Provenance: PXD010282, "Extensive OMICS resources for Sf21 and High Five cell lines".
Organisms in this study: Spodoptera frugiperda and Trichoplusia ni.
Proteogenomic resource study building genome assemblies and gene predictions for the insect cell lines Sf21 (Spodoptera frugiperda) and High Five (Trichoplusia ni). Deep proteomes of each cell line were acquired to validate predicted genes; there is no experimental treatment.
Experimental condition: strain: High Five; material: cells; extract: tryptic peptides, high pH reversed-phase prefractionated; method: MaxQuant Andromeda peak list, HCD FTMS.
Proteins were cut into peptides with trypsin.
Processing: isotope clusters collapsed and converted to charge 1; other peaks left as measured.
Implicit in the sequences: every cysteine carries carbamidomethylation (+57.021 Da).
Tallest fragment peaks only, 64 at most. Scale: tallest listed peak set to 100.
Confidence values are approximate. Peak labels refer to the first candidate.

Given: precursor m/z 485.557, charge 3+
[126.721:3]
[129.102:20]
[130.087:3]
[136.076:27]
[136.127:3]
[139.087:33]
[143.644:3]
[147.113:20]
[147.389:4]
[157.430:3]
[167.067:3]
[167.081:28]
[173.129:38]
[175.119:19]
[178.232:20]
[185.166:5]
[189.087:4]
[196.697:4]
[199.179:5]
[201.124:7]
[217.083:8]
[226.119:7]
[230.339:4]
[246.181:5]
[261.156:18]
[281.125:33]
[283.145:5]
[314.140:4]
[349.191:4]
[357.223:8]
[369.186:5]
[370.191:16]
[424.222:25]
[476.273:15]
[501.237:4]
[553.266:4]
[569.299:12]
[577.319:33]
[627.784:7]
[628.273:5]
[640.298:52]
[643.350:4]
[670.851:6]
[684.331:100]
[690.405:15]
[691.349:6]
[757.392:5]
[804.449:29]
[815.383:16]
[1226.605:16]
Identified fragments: 129.102 (y1-H2O), 130.087 (y1-NH3), 136.076 (imm. Y), 147.113 (y1), 173.129 (a2), 189.087 (int(SE-CO)), 201.124 (b2), 217.083 (int(SE)), 261.156 (y2), 357.223 (b3), 424.222 (y3), 553.266 (y4), 569.299 (b5), 627.784 (y10++), 640.298 (y5), 684.331 (b6), 815.383 (b7)
Sequence: SIRPDN[Deamidated]MSEYNK
Confidence: 0.99
Other contenders: none
Mods: deamidation on N6
Calculated mass: 1453.6507 Da
Matched intensity: 51%
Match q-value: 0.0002
Order taken from the database: S1-I2, P4-D5